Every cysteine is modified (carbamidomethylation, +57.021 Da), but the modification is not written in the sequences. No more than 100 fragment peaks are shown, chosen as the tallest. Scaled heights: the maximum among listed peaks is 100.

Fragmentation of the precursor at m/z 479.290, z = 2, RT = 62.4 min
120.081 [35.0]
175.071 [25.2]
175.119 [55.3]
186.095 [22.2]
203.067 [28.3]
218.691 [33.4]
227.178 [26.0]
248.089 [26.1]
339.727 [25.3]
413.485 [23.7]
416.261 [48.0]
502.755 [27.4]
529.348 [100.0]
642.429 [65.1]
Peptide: SDLIIVAAR
Certainty: 0.99
Formula: C42H76N12O13 | Theoretical neutral mass: 956.5655 Da | Bonds covered: 5 of 8 | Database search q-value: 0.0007 | Observed mass: 956.565 Da
What each peak is:
a2+: 175.071
y1+: 175.119
b2+: 203.067
y4+: 416.261
y5+: 529.348
y6+: 642.429

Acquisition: The study covers Candida albicans and Proteus mirabilis HI4320. Conditions of this sample: strain: HI4320; medium: KBM cell culture medium; treatment: none (unconditioned medium); time: 5 h. Protease used: trypsin. Mass spectrometer used: Q Exactive HF.